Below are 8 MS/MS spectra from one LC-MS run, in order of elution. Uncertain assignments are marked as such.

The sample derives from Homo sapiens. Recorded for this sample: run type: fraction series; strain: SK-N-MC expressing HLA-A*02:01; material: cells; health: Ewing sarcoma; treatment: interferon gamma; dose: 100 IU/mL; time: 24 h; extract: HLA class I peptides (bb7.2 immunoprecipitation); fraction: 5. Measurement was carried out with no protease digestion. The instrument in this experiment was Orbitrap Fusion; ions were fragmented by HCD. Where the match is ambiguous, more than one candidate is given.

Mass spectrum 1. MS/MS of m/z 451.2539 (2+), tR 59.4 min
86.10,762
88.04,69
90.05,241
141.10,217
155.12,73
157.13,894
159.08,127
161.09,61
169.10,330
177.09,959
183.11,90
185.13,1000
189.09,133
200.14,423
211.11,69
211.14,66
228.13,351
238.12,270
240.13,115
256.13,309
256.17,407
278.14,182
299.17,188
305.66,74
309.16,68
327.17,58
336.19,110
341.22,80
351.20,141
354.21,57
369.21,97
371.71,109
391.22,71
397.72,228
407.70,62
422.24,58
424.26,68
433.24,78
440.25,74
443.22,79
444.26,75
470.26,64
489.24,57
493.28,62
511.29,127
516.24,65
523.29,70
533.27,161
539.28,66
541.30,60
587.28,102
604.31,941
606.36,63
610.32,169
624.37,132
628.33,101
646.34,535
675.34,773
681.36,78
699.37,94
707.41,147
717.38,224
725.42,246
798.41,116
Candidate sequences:
- ALAPASLTSA, high
Chemical formula: C39H68N10O14; Bonds covered: 7 of 9; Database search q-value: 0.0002; Protein: Serine/arginine repetitive matrix protein 2 (SRRM2, Q9UQ35); Protein's organism: Homo sapiens; Observed mass: 900.493 Da
Assignments:
90.05 → y1
177.09 → y2
278.14 → y3
391.22 → y4
646.34 → y7
717.38 → y8
185.13 → b2
256.17 → b3
424.26 → b5
511.29 → b6
624.37 → b7
725.42 → b8
159.08 → y2-18
628.33 → y7-18
699.37 → y8-18
493.28 → b6-18
606.36 → b7-18
707.41 → b8-18
157.13 → a2
141.10 → internal AP-28
161.09 → internal TS-28
169.10 → internal AP
189.09 → internal TS
238.12 → internal PAS-18
240.13 → internal APA
256.13 → internal PAS
327.17 → internal APAS
369.21 → internal PASL
470.26 → internal PASLT
86.10 → imm L/I

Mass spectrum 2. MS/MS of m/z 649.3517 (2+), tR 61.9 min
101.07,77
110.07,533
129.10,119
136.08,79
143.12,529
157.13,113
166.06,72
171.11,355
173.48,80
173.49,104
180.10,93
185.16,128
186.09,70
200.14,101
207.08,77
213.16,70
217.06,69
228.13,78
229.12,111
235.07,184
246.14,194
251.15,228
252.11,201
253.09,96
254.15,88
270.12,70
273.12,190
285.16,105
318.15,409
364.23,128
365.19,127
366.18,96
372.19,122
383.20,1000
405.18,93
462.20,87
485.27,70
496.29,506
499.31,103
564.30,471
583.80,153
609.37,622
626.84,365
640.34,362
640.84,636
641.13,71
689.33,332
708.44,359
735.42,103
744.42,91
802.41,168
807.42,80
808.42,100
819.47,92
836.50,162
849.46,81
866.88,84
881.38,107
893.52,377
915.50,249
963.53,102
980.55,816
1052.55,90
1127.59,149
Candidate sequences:
- GLM(ox)SGQVIIHNI, high
Chemical formula: C56H96N16O17S; Bonds covered: 10 of 11; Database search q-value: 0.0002; Protein: WD repeat-containing protein 36 (WDR36, Q8NI36); Protein's organism: Homo sapiens; Observed mass: 1296.689 Da
Assignments:
246.14 → y2
383.20 → y3
496.29 → y4
609.37 → y5
708.44 → y6
836.50 → y7
893.52 → y8
980.55 → y9
1127.59 → y10
564.30 → y10^2
171.11 → b2
318.15 → b3
405.18 → b4
462.20 → b5
689.33 → b7
802.41 → b8
915.50 → b9
1052.55 → b10
583.80 → b11^2
228.13 → y2-18
229.12 → y2-17
365.19 → y3-18
366.18 → y3-17
819.47 → y7-17
963.53 → y9-17
254.15 → b3-64
143.12 → a2
640.34 → precursor-18^2
640.84 → precursor-17^2
185.16 → internal VI-28
186.09 → internal GQ
207.08 → internal M(ox)S-28
213.16 → internal VI
217.06 → internal M(ox)S-18
235.07 → internal M(ox)S
251.15 → internal IH
252.11 → internal HN
273.12 → internal SGQ
285.16 → internal GQV
364.23 → internal IIH
372.19 → internal SGQV
101.07 → imm Q
110.07 → imm H

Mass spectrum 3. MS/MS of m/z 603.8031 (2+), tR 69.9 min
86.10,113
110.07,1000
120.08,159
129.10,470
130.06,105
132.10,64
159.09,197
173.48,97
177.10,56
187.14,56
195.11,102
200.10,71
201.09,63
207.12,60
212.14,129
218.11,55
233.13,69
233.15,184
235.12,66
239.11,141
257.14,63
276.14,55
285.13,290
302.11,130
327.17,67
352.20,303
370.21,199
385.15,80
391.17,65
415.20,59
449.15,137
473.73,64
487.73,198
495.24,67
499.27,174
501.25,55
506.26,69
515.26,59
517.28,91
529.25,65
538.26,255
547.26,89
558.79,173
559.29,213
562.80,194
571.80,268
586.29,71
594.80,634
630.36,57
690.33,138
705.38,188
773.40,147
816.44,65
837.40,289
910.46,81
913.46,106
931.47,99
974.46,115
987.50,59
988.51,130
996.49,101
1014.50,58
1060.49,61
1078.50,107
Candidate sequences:
- KM(ox)DWIFHTI, high
Chemical formula: C57H83N13O14S; Bonds covered: 8 of 8; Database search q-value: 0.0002; Protein: Phosphatidylinositol 4,5-bisphosphate 3-kinase catalytic subunit alpha isoform (PIK3CA, P42336); Protein's organism: Homo sapiens; Observed mass: 1205.592 Da
Assignments:
132.10 → y1
233.15 → y2
370.21 → y3
517.28 → y4
630.36 → y5
816.44 → y6
931.47 → y7
1078.50 → y8
276.14 → b2
391.17 → b3
690.33 → b5
837.40 → b6
974.46 → b7
487.73 → b7^2
538.26 → b8^2
352.20 → y3-18
499.27 → y4-18
913.46 → y7-18
1014.50 → y8-64
1060.49 → y8-18
212.14 → b2-64
327.17 → b3-64
773.40 → b6-64
910.46 → b7-64
529.25 → b8-18^2
571.80 → precursor-64^2
594.80 → precursor-18^2
239.11 → internal HT
257.14 → internal FH-28
285.13 → internal FH
302.11 → internal DW
415.20 → internal DWI
449.15 → internal M(ox)DW
86.10 → imm L/I
110.07 → imm H
120.08 → imm F
159.09 → imm W

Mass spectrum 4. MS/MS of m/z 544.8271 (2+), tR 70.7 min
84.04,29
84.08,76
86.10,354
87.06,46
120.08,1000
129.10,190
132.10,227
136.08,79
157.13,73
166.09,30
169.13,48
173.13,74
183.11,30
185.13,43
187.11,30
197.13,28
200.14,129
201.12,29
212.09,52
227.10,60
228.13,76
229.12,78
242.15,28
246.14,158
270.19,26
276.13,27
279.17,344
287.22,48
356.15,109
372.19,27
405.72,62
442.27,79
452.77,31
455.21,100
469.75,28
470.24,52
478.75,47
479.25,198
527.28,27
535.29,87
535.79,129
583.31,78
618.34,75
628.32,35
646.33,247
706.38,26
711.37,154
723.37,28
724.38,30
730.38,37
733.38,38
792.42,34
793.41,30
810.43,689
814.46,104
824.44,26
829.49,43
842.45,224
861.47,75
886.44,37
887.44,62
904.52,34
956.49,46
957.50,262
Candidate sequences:
- ALFQQKLQL, medium
Observed mass: 1087.640 Da
Assignments:
132.10 → y1
904.52 → y7
452.77 → y7^2
185.13 → b2
829.49 → b7
242.15 → y2-18
157.13 → a2
84.04 → imm Q-17
84.08 → imm K-17
86.10 → imm L/I
120.08 → imm F

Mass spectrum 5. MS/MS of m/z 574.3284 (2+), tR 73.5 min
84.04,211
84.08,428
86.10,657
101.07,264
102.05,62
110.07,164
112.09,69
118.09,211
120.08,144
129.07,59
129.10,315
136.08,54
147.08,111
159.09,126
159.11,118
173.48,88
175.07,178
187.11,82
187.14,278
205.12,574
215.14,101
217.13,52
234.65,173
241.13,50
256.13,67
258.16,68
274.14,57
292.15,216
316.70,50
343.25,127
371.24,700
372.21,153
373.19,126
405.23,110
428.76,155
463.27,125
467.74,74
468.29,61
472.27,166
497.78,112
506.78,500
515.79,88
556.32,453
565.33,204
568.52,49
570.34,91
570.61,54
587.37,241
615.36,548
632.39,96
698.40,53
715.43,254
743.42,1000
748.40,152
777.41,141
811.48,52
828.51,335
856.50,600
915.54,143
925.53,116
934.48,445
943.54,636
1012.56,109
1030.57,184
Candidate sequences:
- RTLPFQLSSV, high
Chemical formula: C52H86N14O15; Bonds covered: 8 of 9; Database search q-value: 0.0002; Protein: ATPase MORC2 (MORC2, Q9Y6X9); Protein's organism: Homo sapiens; Observed mass: 1146.642 Da
Assignments:
118.09 → y1
205.12 → y2
292.15 → y3
405.23 → y4
777.41 → y7
258.16 → b2
371.24 → b3
468.29 → b4
615.36 → b5
743.42 → b6
372.21 → b6^2
856.50 → b7
428.76 → b7^2
943.54 → b8
472.27 → b8^2
1030.57 → b9
515.79 → b9^2
187.11 → y2-18
274.14 → y3-18
241.13 → b2-17
925.53 → b8-18
463.27 → b8-18^2
1012.56 → b9-18
506.78 → b9-18^2
343.25 → a3
587.37 → a5
715.43 → a6
828.51 → a7
915.54 → a8
565.33 → precursor-18^2
147.08 → internal SS-28
175.07 → internal SS
187.14 → internal TL-28
215.14 → internal TL
373.19 → internal PFQ
84.04 → imm Q-17
86.10 → imm L/I
101.07 → imm Q
112.09 → imm R-17
120.08 → imm F

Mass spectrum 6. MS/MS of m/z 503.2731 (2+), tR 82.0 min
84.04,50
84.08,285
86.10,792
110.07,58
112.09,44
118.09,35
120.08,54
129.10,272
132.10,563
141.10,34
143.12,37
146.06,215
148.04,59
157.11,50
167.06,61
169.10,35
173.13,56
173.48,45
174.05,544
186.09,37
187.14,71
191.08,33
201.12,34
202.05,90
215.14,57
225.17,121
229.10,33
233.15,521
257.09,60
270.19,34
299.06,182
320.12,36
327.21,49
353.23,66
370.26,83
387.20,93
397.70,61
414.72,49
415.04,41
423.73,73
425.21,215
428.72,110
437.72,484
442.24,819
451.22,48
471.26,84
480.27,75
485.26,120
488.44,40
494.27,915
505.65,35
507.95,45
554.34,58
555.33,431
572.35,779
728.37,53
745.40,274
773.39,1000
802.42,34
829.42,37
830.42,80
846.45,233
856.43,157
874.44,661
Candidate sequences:
- RLGDSPFTI, high
Chemical formula: C45H72N12O14; Bonds covered: 5 of 8; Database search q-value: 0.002; Protein: Alpha-1,6-mannosylglycoprotein 6-beta-N-acetylglucosaminyltransferase B (MGAT5B, Q3V5L5); Protein's organism: Homo sapiens; Observed mass: 1004.532 Da
Assignments:
132.10 → y1
233.15 → y2
270.19 → b2
327.21 → b3
442.24 → b4
773.39 → b7
387.20 → b7^2
874.44 → b8
437.72 → b8^2
215.14 → y2-18
425.21 → b4-17
856.43 → b8-18
428.72 → b8-18^2
745.40 → a7
846.45 → a8
494.27 → precursor-18^2
86.10 → imm L/I
112.09 → imm R-17
120.08 → imm F

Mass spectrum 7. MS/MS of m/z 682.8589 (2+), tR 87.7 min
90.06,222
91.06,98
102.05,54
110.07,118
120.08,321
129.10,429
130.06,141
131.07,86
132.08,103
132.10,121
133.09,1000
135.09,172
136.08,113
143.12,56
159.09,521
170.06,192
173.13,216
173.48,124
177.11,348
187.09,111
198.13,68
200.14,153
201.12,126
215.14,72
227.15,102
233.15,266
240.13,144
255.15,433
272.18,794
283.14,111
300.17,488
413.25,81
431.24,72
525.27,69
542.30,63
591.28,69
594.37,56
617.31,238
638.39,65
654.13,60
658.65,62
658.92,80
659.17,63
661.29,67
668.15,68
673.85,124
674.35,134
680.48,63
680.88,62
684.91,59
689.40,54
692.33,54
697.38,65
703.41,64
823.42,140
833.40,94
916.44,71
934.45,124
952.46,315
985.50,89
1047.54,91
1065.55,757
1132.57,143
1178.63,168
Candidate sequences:
- WLIEKEGEFTL, high
Chemical formula: C65H97N13O19; Bonds covered: 7 of 10; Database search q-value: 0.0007; Protein: Non-structural maintenance of chromosomes element 1 homolog (NSMCE1, Q8WV22); Protein's organism: Homo sapiens; Observed mass: 1363.703 Da
Assignments:
132.10 → y1
233.15 → y2
823.42 → y7
952.46 → y8
1065.55 → y9
1178.63 → y10
300.17 → b2
413.25 → b3
542.30 → b4
985.50 → b8
1132.57 → b9
617.31 → b10^2
215.14 → y2-18
934.45 → y8-18
1047.54 → y9-18
272.18 → a2
673.85 → precursor-18^2
674.35 → precursor-17^2
102.05 → imm E
120.08 → imm F
159.09 → imm W

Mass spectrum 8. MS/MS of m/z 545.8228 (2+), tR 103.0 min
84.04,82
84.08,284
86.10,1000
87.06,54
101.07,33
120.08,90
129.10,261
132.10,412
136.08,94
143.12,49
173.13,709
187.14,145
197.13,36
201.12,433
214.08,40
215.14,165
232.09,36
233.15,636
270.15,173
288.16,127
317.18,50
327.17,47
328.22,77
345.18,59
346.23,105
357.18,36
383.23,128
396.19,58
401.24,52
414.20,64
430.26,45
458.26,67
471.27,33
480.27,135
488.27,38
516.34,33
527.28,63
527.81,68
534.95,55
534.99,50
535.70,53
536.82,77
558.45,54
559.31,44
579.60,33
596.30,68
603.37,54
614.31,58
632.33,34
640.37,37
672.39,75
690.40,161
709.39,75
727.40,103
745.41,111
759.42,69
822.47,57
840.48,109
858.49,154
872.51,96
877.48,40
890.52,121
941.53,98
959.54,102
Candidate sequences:
- SLSISSGILTL, high
Chemical formula: C48H87N11O17; Bonds covered: 9 of 10; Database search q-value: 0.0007; Protein: Apolipoprotein L1 (APOL1, O14791); Protein's organism: Homo sapiens; Observed mass: 1089.631 Da
Assignments:
132.10 → y1
233.15 → y2
346.23 → y3
516.34 → y5
603.37 → y6
690.40 → y7
890.52 → y9
201.12 → b2
288.16 → b3
401.24 → b4
488.27 → b5
632.33 → b7
745.41 → b8
858.49 → b9
959.54 → b10
215.14 → y2-18
328.22 → y3-18
672.39 → y7-18
872.51 → y9-18
270.15 → b3-18
383.23 → b4-18
614.31 → b7-18
727.40 → b8-18
840.48 → b9-18
941.53 → b10-18
173.13 → a2
536.82 → precursor-18^2
214.08 → internal SSG-18
232.09 → internal SSG
345.18 → internal ISSG
86.10 → imm L/I